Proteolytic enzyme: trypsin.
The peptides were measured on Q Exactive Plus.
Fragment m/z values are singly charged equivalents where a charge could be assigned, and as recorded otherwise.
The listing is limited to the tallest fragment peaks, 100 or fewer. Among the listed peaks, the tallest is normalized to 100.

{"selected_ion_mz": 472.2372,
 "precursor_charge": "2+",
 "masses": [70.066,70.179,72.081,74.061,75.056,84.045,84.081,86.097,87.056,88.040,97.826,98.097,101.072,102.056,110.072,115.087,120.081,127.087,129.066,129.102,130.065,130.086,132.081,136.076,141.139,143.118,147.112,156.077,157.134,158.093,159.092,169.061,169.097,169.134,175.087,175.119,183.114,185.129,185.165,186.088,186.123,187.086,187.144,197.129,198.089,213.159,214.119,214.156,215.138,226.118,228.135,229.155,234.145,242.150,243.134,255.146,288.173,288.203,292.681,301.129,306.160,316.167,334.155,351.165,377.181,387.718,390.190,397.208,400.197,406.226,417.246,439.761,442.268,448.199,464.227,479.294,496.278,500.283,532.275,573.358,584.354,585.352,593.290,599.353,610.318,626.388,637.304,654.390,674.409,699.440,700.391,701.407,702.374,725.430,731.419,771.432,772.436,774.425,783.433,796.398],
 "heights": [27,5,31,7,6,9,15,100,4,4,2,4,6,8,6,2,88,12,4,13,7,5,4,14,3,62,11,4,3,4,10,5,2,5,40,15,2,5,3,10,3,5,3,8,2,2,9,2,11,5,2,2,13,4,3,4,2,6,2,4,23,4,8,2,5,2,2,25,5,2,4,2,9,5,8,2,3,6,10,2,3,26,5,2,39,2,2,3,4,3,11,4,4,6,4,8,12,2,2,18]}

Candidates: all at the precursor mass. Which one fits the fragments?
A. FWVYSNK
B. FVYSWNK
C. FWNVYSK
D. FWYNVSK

Final answer: C, FWNVYSK.

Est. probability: 0.99
Matched peaks:
| m/z | ion |
|---|---|
| 72.081 | imm. V |
| 84.081 | imm. K-NH3 |
| 87.056 | imm. N |
| 120.081 | imm. F |
| 129.102 | y1-H2O |
| 130.086 | y1-NH3 |
| 136.076 | imm. Y |
| 147.112 | y1 |
| 159.092 | imm. W |
| 234.145 | y2 |
| 306.160 | a2 |
| 334.155 | b2 |
| 377.181 | int(NVY) |
| 390.190 | y6-NH3++ |
| 397.208 | y3 |
| 400.197 | int(WNV) |
| 448.199 | b3 |
| 496.278 | y4 |
| 593.290 | y5-NH3 |
| 610.318 | y5 |
| 796.398 | y6 |